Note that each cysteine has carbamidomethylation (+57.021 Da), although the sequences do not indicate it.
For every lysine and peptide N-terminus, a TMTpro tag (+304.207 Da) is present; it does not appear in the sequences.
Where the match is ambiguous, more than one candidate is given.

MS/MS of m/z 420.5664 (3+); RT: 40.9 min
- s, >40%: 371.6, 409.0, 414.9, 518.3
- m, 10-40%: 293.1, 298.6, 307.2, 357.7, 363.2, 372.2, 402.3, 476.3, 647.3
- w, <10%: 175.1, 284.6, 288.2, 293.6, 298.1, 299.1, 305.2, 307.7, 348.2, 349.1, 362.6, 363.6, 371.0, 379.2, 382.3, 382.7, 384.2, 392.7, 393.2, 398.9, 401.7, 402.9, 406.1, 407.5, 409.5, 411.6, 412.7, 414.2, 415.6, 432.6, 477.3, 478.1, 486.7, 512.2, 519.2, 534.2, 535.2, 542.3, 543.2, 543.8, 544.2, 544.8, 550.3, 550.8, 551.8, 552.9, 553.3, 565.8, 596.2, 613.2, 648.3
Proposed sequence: GNHEVMIR (near certain)
Elemental formula: C47[13C]7H91N15[15N]2O15S | Calculated monoisotopic mass: 1258.6777 Da | Precursor mass error: -0.2 ppm | Explained intensity: 59% | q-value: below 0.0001 | Measured neutral mass: 1258.677 Da
Explained peaks:
m/z 175.1: y1
m/z 288.2: y2
m/z 307.2: b3 2+
m/z 363.2: b4-NH3 2+ or b4-H2O 2+
m/z 371.6: b4 2+
m/z 392.7: y6 2+
m/z 414.9: precursor-H2O 3+
m/z 476.3: b2
m/z 477.3: b2 M+1
m/z 486.7: b6 2+
m/z 518.3: y4
m/z 519.2: y4 M+1
m/z 613.2: b3
m/z 647.3: y5
m/z 648.3: y5 M+1

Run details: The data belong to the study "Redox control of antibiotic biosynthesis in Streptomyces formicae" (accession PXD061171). Sample: Streptomyces formicae. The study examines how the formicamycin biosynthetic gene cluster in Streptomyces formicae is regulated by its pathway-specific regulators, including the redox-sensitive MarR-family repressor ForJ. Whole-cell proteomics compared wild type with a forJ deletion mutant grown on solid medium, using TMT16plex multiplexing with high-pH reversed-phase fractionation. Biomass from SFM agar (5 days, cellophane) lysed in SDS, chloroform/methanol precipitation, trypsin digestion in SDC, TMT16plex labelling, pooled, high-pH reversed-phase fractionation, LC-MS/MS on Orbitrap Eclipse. Recorded for this sample: material: whole-cell biomass; medium: SFM agar; time: 5 days growth. The proteins had been digested by trypsin. Fragmentation: CID; instrument: Orbitrap Eclipse. MS2 resolution: low (0.5 m/z tolerance).